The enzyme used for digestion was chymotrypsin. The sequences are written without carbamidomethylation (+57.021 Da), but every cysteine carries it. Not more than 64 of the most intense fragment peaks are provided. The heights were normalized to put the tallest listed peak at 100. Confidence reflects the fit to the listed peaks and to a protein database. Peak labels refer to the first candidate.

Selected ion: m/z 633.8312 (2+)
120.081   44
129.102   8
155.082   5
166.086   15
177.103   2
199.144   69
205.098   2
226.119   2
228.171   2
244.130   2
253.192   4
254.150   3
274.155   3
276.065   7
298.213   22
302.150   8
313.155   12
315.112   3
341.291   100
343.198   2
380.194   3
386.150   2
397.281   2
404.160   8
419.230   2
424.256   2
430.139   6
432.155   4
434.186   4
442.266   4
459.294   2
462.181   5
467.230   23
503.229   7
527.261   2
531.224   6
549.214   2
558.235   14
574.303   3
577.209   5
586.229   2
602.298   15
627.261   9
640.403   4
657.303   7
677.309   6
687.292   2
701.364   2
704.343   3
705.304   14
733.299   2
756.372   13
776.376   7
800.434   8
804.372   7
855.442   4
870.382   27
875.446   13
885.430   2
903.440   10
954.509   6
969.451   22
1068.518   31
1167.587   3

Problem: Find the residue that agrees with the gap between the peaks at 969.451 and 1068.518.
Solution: It works out to 99.067, which fits valine (V) (residue mass 99.068).

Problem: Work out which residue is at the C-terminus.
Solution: Phenylalanine, i.e. F.

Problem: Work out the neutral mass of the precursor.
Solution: The calculation (m/z − 1.00728) × 2 returns 1265.648 Da.

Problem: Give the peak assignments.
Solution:
- y1, 166.086
- y2, 313.155
- y4, 467.230
- y5, 627.261
- y7, 870.382
- y8, 969.451
- y9, 1068.518
- y10, 1167.587
- b2, 199.144
- b3, 298.213
- b4, 397.281
- b6, 640.403
- b7, 800.434
- b9, 954.509
- PG internal, 155.082
- GF-CO internal, 177.103
- GF internal, 205.098
- VK internal, 228.171
- KD internal, 244.130
- DC internal, 276.065
- PGF internal, 302.150
- CPG internal, 315.112
- VKD internal, 343.198
- KDC internal, 404.160
- DCPG internal, 430.139
- VVKD internal, 442.266
- CPGF internal, 462.181
- VKDC internal, 503.229
- imm. F, 120.081

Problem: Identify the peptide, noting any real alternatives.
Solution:
1. VVVVKDCPGFF	99%